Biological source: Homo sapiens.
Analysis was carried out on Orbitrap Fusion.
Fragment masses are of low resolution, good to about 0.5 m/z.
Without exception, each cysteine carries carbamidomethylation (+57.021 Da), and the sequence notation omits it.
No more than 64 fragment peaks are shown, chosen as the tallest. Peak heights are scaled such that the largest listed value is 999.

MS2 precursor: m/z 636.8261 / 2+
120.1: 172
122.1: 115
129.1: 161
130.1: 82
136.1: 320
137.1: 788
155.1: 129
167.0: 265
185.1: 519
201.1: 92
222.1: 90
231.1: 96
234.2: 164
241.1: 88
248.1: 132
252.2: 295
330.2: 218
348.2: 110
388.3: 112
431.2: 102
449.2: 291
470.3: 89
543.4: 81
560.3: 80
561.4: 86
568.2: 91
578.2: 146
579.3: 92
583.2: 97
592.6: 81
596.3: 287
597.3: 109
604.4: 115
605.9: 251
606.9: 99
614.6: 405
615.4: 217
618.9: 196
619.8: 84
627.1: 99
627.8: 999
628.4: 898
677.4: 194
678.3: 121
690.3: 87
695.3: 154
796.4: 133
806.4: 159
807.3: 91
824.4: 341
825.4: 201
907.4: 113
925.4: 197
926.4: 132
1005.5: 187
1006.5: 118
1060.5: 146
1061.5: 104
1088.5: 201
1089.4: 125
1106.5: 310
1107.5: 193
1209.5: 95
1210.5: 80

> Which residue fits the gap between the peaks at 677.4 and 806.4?
Observed 129.0, residue mass 129.0, matched to glutamate (E).

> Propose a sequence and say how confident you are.
R[Label:13C(6)15N(4)]TAQEVETYR[Label:13C(6)15N(4)]
Confidence: high, 99%

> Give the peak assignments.
Y immonium = 136.1, y(1)-H2O = 167.0, y(1) = 185.1, y(2)-H2O = 330.2, y(2) = 348.2, y(3)-H2O = 431.2, y(3) or b(4)-H2O = 449.2, y(4)-H2O = 560.3, a(5) = 568.2, y(4) = 578.2, b(5) = 596.3, b(5) M+1 = 597.3, precursor-H2O²⁺ = 627.8, y(5) = 677.4, b(6) = 695.3, a(7) = 796.4, y(6) = 806.4, y(6) M+1 = 807.3, b(7) = 824.4, b(7) M+1 = 825.4, b(8)-H2O = 907.4, b(8) = 925.4, b(8) M+1 = 926.4, y(8) = 1005.5, y(8) M+1 = 1006.5, a(9) = 1060.5, b(9) = 1088.5, b(9) M+1 = 1089.4, y(9) = 1106.5, y(9) M+1 = 1107.5